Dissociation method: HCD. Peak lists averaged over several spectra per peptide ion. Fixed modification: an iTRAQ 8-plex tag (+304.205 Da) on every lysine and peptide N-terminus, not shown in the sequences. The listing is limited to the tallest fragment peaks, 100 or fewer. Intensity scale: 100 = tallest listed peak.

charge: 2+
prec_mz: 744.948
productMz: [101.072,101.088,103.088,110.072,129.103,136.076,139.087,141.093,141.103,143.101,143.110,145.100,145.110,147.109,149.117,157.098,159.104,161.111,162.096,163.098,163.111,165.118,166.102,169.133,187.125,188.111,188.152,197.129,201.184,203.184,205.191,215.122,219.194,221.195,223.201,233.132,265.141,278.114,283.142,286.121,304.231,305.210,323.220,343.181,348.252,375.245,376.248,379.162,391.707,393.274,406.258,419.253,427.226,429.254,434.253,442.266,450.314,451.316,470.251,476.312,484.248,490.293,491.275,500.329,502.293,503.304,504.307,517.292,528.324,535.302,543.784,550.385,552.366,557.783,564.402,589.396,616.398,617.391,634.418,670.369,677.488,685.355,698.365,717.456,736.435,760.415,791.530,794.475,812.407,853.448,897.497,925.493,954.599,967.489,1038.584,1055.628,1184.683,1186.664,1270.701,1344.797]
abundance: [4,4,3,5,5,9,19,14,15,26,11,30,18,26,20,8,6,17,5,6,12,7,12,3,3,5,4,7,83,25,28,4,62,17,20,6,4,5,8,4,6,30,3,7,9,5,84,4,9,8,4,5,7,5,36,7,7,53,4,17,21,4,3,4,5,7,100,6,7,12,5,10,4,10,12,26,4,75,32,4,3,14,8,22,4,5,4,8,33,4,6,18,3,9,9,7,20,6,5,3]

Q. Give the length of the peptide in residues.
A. 7 residues long.

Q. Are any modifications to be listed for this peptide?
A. No, none.

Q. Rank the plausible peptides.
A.
#1 ETYNILK - very strong, 99%

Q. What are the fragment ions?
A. 451.316 y1 +K | 564.402 y2 +L | 677.488 y3 +I | 791.530 y4 +N | 954.599 y5 +Y | 1055.628 y6 +T | 528.324 y6²⁺ | 434.253 b1 +E | 535.302 b2 +T | 698.365 b3 +Y | 812.407 b4 +N | 925.493 b5 +I | 1038.584 b6 +L | 517.292 b2-H2O | 406.258 a1 | 670.369 a3 | 897.497 a5 | 736.435 parent-NH3²⁺ | 136.076 immonium Y | 305.210 whole tag

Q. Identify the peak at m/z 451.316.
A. Identity of m/z 451.316: y1 - the last residue (K), charge 1+.

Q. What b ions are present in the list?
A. b1, b2, b3, b4, b5 and b6.